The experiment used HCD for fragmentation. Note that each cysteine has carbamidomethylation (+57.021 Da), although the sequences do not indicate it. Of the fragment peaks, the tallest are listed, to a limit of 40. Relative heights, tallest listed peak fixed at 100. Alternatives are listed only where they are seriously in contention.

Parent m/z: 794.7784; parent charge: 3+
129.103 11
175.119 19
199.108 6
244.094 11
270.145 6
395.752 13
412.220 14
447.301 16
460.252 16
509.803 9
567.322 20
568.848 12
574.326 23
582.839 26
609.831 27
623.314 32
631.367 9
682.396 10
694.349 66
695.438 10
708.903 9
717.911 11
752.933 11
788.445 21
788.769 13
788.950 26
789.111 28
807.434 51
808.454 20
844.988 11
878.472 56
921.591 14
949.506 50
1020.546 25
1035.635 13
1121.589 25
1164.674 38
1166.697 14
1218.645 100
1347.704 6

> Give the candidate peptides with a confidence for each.
(+42.01)-GLNVLRIINEPTAAAIAYGLDR
Confidence in the match: 99%
Other candidates: none

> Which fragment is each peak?
175.12 is y1, 460.25 is y4, 623.31 is y5, 694.35 is y6, 807.43 is y7, 878.47 is y8, 949.51 is y9, 1020.55 is y10, 1121.59 is y11, 1218.65 is y12, 609.83 is y12^2, 1347.70 is y13, 921.59 is b8, 1035.64 is b9, 1164.67 is b10, 582.84 is b10^2, 631.37 is b11^2, 752.93 is b14^2, 788.45 is b15^2, 844.99 is b16^2, 395.75 is b7-H2O^2, 509.80 is b9-NH3^2, 574.33 is b10-NH3^2, 708.90 is b13-NH3^2, 788.77 is precursor-H2O^3, 199.11 is internal-PT, 244.09 is internal-NE, 270.15 is internal-PTA, 412.22 is internal-PTAAA, 788.95 is b15^2 iso1